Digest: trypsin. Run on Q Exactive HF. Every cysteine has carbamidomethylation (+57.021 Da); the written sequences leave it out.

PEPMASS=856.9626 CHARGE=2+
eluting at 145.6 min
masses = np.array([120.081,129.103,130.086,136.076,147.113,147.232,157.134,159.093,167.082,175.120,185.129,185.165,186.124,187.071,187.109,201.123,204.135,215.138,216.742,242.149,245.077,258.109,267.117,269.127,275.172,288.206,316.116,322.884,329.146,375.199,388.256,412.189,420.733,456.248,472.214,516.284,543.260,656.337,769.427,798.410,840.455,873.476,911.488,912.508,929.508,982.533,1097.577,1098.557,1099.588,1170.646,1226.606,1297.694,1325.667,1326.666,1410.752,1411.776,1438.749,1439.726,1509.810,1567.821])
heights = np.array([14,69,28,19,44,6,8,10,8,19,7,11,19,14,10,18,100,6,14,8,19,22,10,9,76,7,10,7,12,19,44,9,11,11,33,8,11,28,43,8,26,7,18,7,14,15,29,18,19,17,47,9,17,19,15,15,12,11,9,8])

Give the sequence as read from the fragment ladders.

Given a precursor m/z of 856.9626 and a charge of 2+, the neutral mass equals 1711.911 Da.

In the y series, reading runs from the C-terminus and begins at water plus a proton (19.018):
y1 147.113: +128.095 = K
y2 204.135: +57.022 = G
y3 275.172: +71.037 = A
y4 388.256: +113.084 = L/I
y ion 873.476: +485.220 = a gap, left open
Gap between the last y ion and the whole peptide (MH+): 839.44 = a gap, left open

b series (read from the N-terminus; start 1.007, a proton):
b ion 472.214: +471.207 = a gap, left open
b ion 543.260: +71.046 = A
b ion 656.337: +113.077 = L/I
b ion 769.427: +113.090 = L/I
b ion 840.455: +71.028 = A
b ion 911.488: +71.033 = A
b ion 982.533: +71.045 = A
b ion 1097.577: +115.044 = D
b ion 1226.606: +129.029 = E
b ion 1325.667: +99.061 = V
b ion 1438.749: +113.082 = L/I
Gap from the last b ion to MH+ - H2O: 256.16 = possibly K + Q

So far the sequence reads <gap 471.207>ALLAAADEVLAGK, with masses in place of the unread parts. L stands for leucine or isoleucine, which have the same mass.

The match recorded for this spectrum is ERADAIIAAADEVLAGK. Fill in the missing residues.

ERAD accounts for the 471.207 gap (calc. 471.208).
Peptide mass: 1711.910 Da (calculated).

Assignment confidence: 98%
Interpreted peaks: y1 (147.113) | y2 (204.135) | y3 (275.172) | y4 (388.256) | y9 (873.476) | b4 (472.214) | b5 (543.260) | b6 (656.337) | b7 (769.427) | b8 (840.455) | b8(2+) (420.733) | b9 (911.488) | b9(2+) (456.248) | b10 (982.533) | b11 (1097.577) | b12 (1226.606) | b13 (1325.667) | b14 (1438.749) | b15 (1509.810) | y1-H2O (129.103) | y1-NH3 (130.086) | y2-H2O (186.124) | y2-NH3 (187.109) | y15-NH3 (1410.752) | b2-NH3 (269.127) | internal-AI-CO (157.134) | internal-AI (185.129) | internal-AD (187.071) | internal-LAG (242.149) | internal-DE (245.077) | internal-ADA (258.109) | internal-ADE (316.116) | internal-AAAD (329.146) | b13 iso1 (1326.666)